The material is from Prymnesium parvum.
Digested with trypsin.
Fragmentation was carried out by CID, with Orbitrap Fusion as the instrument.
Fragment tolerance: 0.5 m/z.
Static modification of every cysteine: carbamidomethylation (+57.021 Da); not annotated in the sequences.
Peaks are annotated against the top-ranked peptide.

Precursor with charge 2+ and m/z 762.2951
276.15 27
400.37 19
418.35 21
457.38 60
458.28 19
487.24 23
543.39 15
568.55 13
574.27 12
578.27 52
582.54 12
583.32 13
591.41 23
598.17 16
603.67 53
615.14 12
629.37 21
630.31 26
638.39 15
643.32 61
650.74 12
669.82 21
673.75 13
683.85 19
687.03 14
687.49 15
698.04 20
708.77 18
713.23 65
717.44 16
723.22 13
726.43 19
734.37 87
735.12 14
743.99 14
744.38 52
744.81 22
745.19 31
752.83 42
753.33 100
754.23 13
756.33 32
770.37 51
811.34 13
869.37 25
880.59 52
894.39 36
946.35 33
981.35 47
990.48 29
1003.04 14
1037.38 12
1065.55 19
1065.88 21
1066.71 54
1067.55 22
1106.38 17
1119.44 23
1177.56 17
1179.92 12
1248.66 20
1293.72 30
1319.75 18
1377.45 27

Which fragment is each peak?
418.35 y4 | 578.27 y5 | 603.67 y11^2 | 630.31 b5 | 683.85 y12^2 | 734.37 y7 | 753.33 precursor-H2O^2 | 894.39 y8 | 946.35 b8 | 981.35 y9 | 1106.38 b9 | 1377.45 b12

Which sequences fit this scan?
[Formyl]-ECPQSCGVCDGVK
Chance of being right: 0.90

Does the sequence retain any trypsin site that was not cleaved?
The peptide contains none.

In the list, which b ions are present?
b5, b8, b9 and b12.